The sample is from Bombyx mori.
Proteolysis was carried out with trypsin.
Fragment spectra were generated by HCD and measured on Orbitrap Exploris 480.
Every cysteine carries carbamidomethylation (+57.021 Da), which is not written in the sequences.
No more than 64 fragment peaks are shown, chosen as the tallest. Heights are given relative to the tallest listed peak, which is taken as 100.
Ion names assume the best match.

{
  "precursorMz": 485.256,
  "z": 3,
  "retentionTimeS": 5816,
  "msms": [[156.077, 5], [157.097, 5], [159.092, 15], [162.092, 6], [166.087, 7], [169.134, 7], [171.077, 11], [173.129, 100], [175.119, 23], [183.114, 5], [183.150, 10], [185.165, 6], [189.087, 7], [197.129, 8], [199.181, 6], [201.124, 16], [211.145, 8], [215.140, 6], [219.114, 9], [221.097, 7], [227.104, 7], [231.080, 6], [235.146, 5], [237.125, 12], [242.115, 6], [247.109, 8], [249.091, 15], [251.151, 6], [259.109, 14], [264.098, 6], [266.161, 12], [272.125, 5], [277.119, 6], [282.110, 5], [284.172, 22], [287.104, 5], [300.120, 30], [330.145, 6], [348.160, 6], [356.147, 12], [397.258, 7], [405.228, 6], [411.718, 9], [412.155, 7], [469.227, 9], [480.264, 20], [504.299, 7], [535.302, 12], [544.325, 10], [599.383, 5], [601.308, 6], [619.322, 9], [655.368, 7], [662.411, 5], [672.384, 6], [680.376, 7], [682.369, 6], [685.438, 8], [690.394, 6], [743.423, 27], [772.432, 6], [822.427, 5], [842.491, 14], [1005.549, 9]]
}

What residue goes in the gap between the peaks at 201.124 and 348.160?
A gap of 147.036 fits methionine (M) with oxidation, residue mass 147.035.

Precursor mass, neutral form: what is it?
First m/z − 1.00728, then × 3: 1452.746 Da.

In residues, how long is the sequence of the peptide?
A total of 12 residues.

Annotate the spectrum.
y2 at 284.172 | y3 at 397.258 | y4 at 544.325 | y5 at 672.384 | y6 at 743.423 | y7 at 842.491 | y8 at 1005.549 | b2 at 201.124 | b3 at 348.160 | y2-H2O at 266.161 | b2-H2O at 183.114 | a2 at 173.129 | int. M[+15.9949]TY at 412.155

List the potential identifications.
SIM[+15.9949]TYVAQFLHK (99%)

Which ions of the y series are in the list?
y2, y3, y4, y5, y6, y7 and y8.

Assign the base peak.
Peak at m/z 173.129, assigned a2: the first 2 residues (SI), charge 1+, minus CO.